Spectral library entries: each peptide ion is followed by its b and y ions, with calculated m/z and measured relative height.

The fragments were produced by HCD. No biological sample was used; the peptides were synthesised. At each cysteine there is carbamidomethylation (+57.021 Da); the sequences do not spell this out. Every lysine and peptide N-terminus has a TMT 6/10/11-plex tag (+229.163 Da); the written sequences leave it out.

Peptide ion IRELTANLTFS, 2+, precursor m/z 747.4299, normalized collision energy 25
[253.118, 16] y2
[343.254, 4] b1
[354.166, 6] y3
[514.309, 11] b7 2+
[570.851, 34] b8 2+
[621.374, 100] b9 2+
[628.398, 3] b3
[694.909, 91] b10 2+
[741.482, 3] b4
[842.530, 2] b5
[913.567, 5] b6
[1027.610, 6] b7
[1140.694, 17] b8
[1151.605, 3] y10
[1241.741, 14] b9

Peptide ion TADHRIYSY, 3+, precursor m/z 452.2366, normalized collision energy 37
[182.081, 36] y1
[269.113, 10] y2
[327.674, 3] b4 2+
[331.218, 8] b1
[402.255, 11] b2
[405.725, 73] b5 2+
[462.267, 15] b6 2+
[517.282, 100] b3
[543.798, 10] b7 2+
[587.314, 4] b8 2+
[654.341, 8] b4
[701.362, 7] y5
[838.421, 2] y6

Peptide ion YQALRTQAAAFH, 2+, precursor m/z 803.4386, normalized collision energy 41
[156.077, 100] y1
[303.145, 16] y2
[374.182, 4] y3
[393.234, 14] b1
[445.219, 2] y4
[481.785, 1] b6 2+
[516.257, 1] y5
[521.292, 16] b2
[545.814, 6] b7 2+
[581.333, 9] b8 2+
[592.329, 18] b3
[616.851, 10] b9 2+
[652.370, 4] b10 2+
[705.413, 13] b4
[745.363, 1] y7
[861.514, 2] b5
[962.562, 2] b6
[1085.585, 1] y10
[1161.658, 2] b8
[1213.644, 1] y11
[1232.695, 2] b9
[1303.732, 2] b10
[1450.800, 3] b11

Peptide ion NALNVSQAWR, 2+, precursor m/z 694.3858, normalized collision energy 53
[175.119, 59] y1
[344.213, 86] b1
[361.198, 7] y2
[415.250, 100] b2
[432.235, 7] y3
[528.334, 55] b3
[560.294, 2] y4
[642.377, 68] b4
[647.326, 3] y5
[741.446, 8] b5
[828.478, 3] b6

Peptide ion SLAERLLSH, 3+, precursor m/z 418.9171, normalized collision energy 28
[156.077, 82] y1
[243.109, 16] y2
[313.193, 7] y5 2+
[317.202, 4] b1
[356.193, 4] y3
[393.737, 19] b5 2+
[430.286, 12] b2
[450.279, 11] b6 2+
[469.277, 4] y4
[469.775, 1] y8 2+
[501.323, 14] b3
[506.821, 33] b7 2+
[550.337, 100] b8 2+
[630.366, 10] b4
[754.421, 2] y6
[825.458, 2] y7
[899.551, 2] b6

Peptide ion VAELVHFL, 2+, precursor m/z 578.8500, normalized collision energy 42
[132.102, 1] y1
[279.170, 7] y2
[329.239, 16] b1
[400.276, 13] b2
[416.229, 6] y3
[439.768, 3] b6 2+
[529.318, 86] b3
[642.402, 100] b4
[741.471, 48] b5